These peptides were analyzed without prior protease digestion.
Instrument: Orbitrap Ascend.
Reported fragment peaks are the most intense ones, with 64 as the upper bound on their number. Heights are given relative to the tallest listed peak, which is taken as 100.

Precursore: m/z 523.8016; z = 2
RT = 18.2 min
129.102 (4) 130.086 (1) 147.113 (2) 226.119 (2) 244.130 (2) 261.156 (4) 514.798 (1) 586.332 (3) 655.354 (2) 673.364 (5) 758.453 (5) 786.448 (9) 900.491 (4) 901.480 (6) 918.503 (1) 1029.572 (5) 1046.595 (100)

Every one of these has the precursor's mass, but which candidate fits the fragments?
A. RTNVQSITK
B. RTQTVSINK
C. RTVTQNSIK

B
A count of matched b and y ions gives 2 for A, 6 for B and 3 for C.

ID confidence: almost certain
Explained peaks: 1046.595 is prec; 786.448 is b7; 758.453 is a7; 673.364 is b6; 900.491 is b8; 261.156 is y2; 129.102 is y1-H2O; 586.332 is b5; 655.354 is b6-H2O; 147.113 is y1; 244.130 is y2-NH3; 130.086 is y1-NH3; 514.798 is prec-H2O²⁺